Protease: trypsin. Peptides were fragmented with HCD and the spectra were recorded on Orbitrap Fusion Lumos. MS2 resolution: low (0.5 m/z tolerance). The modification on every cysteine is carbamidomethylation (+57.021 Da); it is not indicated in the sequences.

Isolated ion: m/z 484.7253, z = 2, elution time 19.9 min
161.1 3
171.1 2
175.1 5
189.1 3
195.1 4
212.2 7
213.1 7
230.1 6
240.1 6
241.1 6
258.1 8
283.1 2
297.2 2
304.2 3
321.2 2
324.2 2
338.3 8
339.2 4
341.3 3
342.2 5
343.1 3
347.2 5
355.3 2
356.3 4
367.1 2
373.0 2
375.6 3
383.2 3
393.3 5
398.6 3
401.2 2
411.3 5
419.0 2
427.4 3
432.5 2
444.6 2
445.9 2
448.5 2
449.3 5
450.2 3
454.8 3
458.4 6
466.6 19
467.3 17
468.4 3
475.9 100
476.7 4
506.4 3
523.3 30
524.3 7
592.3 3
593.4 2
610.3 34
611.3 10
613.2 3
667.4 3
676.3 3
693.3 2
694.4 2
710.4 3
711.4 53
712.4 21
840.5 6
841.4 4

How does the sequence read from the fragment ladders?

Precursor record: m/z 484.7253 | charge 2+ | neutral mass 967.436 Da.

For the y series, read from the C-terminus and start from water plus a proton (19.018):
y1 175.1: +156.1 = R
y2 338.3: +163.2 = Y
y4 523.3: +185.0 = possibly A + N, or G + K/Q (order not shown)
y5 610.3: +87.0 = S
y6 711.4: +101.1 = T
y7 840.5: +129.1 = E
The whole peptide (MH+) lies 127.9 above the last y ion, matching K/Q

Together the steps give (K/Q)ETS[185.0]YR, with each open stretch written as its mass.

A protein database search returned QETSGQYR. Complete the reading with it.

185.0 Da is GQ, whose residues add up to 185.080.
The peptide's calculated mass is 967.436 Da.

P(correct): 0.99
Peak assignments: [(175.1, "y1"), (338.3, "y2"), (523.3, "y4"), (610.3, "y5"), (711.4, "y6"), (840.5, "y7"), (258.1, "b2"), (321.2, "y2-NH3"), (592.3, "y5-H2O"), (693.3, "y6-H2O"), (240.1, "b2-H2O"), (341.3, "b3-H2O"), (342.2, "b3-NH3"), (230.1, "a2"), (475.9, "p-H2O++"), (524.3, "y4 iso1"), (611.3, "y5 iso1"), (712.4, "y6 iso1"), (841.4, "y7 iso1")]